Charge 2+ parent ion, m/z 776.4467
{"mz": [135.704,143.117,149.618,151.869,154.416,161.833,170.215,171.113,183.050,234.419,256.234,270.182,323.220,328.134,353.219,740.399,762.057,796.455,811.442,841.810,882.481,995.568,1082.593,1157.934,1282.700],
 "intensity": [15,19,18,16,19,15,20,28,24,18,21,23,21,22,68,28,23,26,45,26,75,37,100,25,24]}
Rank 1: GIVTVSLAAGNHTIAK, 90%
Modified residues: none; Chemical formula: C68H118N20O21; Theoretical neutral mass: 1550.8780 Da; Error: +0.5 ppm; Intensity explained: 59%; Cleavages seen: 7 of 15; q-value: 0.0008; Species: Flavobacterium johnsoniae; Observed mass: 1550.879 Da; Cleavage: one end was not made by the enzyme; Residues the ladder does not order: G1-I2, T4-V5, G10-K16
Ions assigned: y7 at 740.399, y8 at 811.442, y9 at 882.481, y10 at 995.568, y11 at 1082.593, y13 at 1282.700, b2 at 171.113, b3 at 270.182, b4-H2O at 353.219, a2 at 143.117

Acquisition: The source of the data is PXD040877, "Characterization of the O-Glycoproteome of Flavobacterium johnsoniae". The sample originates from Flavobacterium johnsoniae UW101. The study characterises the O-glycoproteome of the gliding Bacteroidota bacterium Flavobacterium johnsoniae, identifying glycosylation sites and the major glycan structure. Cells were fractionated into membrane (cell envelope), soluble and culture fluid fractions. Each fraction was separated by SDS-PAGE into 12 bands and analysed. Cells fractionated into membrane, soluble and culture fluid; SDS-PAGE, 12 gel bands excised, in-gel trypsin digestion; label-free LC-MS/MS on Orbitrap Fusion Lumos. Experimental condition: strain: UW101; extract: SDS-PAGE gel bands, trypsin digest. The protein sample was treated with trypsin for digestion. Instrument of acquisition: Orbitrap Fusion Lumos.